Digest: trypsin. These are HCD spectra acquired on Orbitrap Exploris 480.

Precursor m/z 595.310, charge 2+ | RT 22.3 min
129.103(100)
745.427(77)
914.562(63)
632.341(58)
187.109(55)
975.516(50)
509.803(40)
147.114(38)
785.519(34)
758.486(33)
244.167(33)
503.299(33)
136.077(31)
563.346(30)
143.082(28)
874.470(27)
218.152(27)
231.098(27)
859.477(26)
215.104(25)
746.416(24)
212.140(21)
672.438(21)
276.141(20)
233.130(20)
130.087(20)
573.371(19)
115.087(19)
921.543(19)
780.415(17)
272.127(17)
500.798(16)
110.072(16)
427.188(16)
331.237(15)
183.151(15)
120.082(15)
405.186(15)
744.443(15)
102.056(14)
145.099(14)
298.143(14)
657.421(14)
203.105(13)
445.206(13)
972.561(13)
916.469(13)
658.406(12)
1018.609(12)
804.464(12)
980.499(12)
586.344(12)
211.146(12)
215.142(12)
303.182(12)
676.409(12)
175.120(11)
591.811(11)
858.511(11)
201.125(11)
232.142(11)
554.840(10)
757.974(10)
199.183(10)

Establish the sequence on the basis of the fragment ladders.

The precursor m/z of 595.310 at charge 2+ translates to a neutral mass of 1188.605 Da.

Here is the y series, read from the C-terminus and starting from water plus a proton (19.018):
y1 175.120: +156.102 = R
y2 232.142: +57.022 = G
y3 303.182: +71.040 = A
y5 503.299: +200.117 = tentatively L/I + S, or T + V, order unknown
y6 632.341: +129.042 = E
y7 745.427: +113.086 = L/I
y8 874.470: +129.043 = E
y9 975.516: +101.046 = T
What remains between the final y ion and the whole peptide (MH+)? 214.10 = tentatively D + V, order unknown

From these steps alone: [gap 214.10]TELE[gap 200.117]AGR. L = Leu or Ile.

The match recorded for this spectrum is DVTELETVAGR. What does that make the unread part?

214.10 = DV (calculated 214.095)
200.117 = TV (calculated 200.116)
The whole peptide comes to 1188.599 Da, against 1188.605 measured.

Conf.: 0.99
Peak identities:
175.120	y1
232.142	y2
303.182	y3
503.299	y5
632.341	y6
745.427	y7
874.470	y8
975.516	y9
215.104	b2
298.143	b3-18
427.188	b4-18
187.109	a2
102.056	imm(E)
Probably mixed in: M(+15.99)KELVELLAK, 2+, precursor 595.35. Ions: y1 147.114, y2 218.152, b2 276.141, y3 331.237, b3 405.186, y6 672.438, y7 785.519, y8 914.562